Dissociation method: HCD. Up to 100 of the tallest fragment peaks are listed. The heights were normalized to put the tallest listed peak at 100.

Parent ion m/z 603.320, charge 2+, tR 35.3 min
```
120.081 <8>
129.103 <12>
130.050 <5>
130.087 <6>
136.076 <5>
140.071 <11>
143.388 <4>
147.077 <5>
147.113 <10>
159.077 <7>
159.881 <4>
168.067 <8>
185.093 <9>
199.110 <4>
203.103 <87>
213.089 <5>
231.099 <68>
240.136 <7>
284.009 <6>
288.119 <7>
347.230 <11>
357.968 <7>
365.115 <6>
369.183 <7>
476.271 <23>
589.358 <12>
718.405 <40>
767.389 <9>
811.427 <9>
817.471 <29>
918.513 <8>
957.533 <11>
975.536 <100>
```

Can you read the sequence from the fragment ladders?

Precursor at m/z 603.320 and 2+, hence neutral mass 1204.625 Da.

Start at 19.018 (water plus a proton) and follow the y series from the C-terminus:
y1 147.113: +128.095 = K
y3 347.230: +200.117 = possibly L/I + S, or T + V
y4 476.271: +129.041 = E
y5 589.358: +113.087 = L/I
y6 718.405: +129.047 = E
y7 817.471: +99.066 = V
y8 918.513: +101.042 = T
y9 975.536: +57.023 = G
Last y ion to whole peptide (MH+): 230.10 = possibly E + T, or M + V

b-ion series, N-terminus onward, starting at 1.007 (a proton):
b2 231.099: +230.092 = possibly E + T, or M + V
b3 288.119: +57.020 = G

Result: (230.092 Da)GTVELE(200.117 Da)K, incomplete where a mass is shown. Leu and Ile weigh the same, so both are written L.

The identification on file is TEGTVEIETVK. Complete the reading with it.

Gap 230.092 -> TE (230.090)
Gap 200.117 -> TV (200.116)
Its calculated mass is 1204.619 Da, and the precursor gives 1204.625.

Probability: 99%
Explained peaks: 129.103 y1-H2O; 130.087 y1-NH3; 147.113 y1; 159.077 internal GT; 203.103 a2; 213.089 b2-H2O; 231.099 b2; 288.119 b3; 347.230 y3; 476.271 y4; 589.358 y5; 718.405 y6; 817.471 y7; 918.513 y8; 957.533 y9-H2O; 975.536 y9